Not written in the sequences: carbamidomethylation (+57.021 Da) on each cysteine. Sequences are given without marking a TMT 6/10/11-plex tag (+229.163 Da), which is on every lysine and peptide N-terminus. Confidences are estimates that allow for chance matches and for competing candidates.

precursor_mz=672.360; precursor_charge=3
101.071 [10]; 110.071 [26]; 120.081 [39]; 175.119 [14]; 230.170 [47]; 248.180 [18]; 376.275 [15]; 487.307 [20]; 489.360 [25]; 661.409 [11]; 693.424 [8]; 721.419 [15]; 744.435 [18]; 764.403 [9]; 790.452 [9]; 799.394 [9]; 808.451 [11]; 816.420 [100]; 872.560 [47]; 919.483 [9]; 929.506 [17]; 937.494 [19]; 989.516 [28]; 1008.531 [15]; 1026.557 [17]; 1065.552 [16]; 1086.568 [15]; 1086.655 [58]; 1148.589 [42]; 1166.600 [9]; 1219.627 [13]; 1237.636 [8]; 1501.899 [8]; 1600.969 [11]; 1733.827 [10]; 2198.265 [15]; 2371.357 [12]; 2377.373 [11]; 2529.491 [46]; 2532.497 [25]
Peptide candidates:
  RWEDLPPQAQNYIR - 0.90
Chemical formula: C88[13C]4H140N25[15N]O25 | Calculated monoisotopic mass: 2014.0587 Da | Explained intensity: 31% | Species: Homo sapiens | Order taken from the database: R1-D4, P7-Q8, A9-I13
Fragment annotation: imm Q 101.071, y1 175.119, cleaved tag 230.170, y6 764.403, b4-17 799.394, b4 816.420, b5 929.506, y8 989.516, b6 1026.557, y9 1086.568

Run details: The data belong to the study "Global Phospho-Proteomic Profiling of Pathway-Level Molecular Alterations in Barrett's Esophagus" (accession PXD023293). Sample origin: Homo sapiens. Experimental condition: material: esophageal biopsy; multiplexed: Barrett's esophagus, paired adjacent normal and non-Barrett's control biopsies. Digested with trypsin. The instrument was Q Exactive HF-X. The peak lists were processed by MaxQuant, which moves fragments of known charge to their 1+ m/z.